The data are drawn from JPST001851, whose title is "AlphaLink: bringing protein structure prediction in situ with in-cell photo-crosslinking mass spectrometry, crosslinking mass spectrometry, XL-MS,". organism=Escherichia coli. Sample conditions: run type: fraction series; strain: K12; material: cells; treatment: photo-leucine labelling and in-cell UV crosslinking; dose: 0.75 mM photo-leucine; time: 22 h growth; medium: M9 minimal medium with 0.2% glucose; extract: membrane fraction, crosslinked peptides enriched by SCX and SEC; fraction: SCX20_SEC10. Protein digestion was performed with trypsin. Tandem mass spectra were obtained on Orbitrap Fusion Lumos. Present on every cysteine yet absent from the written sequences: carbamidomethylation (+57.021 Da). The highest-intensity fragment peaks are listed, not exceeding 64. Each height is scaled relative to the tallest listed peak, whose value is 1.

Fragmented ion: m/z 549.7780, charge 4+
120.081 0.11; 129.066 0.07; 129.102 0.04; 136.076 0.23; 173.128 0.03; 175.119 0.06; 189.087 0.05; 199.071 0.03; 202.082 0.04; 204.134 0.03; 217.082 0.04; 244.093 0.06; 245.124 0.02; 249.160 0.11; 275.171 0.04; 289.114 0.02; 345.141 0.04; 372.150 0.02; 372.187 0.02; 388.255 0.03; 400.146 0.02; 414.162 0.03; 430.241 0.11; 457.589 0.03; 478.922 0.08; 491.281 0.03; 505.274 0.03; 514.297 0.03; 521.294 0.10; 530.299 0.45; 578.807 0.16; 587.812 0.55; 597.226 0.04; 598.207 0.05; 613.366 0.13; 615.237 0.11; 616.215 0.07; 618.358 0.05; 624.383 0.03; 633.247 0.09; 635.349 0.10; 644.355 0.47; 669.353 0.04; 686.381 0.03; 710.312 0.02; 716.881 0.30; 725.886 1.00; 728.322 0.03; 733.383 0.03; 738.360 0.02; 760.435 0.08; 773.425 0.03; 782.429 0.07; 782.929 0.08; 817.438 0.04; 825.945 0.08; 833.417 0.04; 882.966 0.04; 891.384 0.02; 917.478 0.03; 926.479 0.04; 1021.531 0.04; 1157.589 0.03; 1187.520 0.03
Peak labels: y(1) +R = 175.12, y(5) = 505.27, y(6) +I = 618.36, y(7) +D = 733.38, y(10)(2+) +GIR = 530.30, y(11)(2+) +D = 587.81, y(12)(2+) +I = 644.36, y(13)(2+) +Y = 725.89, y(14)(2+) +I = 782.43, y(15)(2+) +S = 825.95, y(16)(2+) +N = 882.97, y(17)(2+) +S = 926.48, b(2) +GA = 129.07, b(3) +D = 244.09, b(4) +T = 345.14, b(7) +SNS = 633.25, y(2)-NH3 = 245.12, y(4)-H2O = 430.24, y(10)-H2O(2+) = 521.29, y(11)-NH3 = 1157.59, y(11)-H2O(2+) = 578.81, y(12)-H2O(2+) = 635.35, y(13)-H2O(2+) = 716.88, y(14)-H2O(2+) = 773.43, y(15)-NH3(2+) = 817.44, y(17)-H2O(2+) = 917.48, b(5)-H2O = 414.16, b(7)-H2O = 615.24, b(7)-NH3 = 616.22, b(8)-H2O = 728.32, b(9)-H2O = 891.38, int TS = 189.09, int DT-H2O = 199.07, int SN = 202.08, int DT = 217.08, int SNS = 289.11, imm. Y = 136.08, y(14)(2+)+i = 782.93
Top candidate: GADTSNSIYIDGIRDIGSVSR
Conf.: 99%
Mods: none
Chemical formula: C91H150N28O35
Theoretical neutral mass: 2195.0818 Da
Precursor error: +0.5 ppm
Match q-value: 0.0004
Species: Escherichia coli
Measured neutral mass: 2195.083 Da
Order taken from the database: G1-A2, G12-R14, G17-S20
Apparently also in the isolation window: KLNSAVFPGGQGGPLM[+15.9949]HVIAGK (4+, m/z 549.30): y(2) = 204.13, y(3) = 275.17, y(4) = 388.26, b(5) = 514.30, b(6) = 613.37, y(6) = 624.38, b(7) = 760.44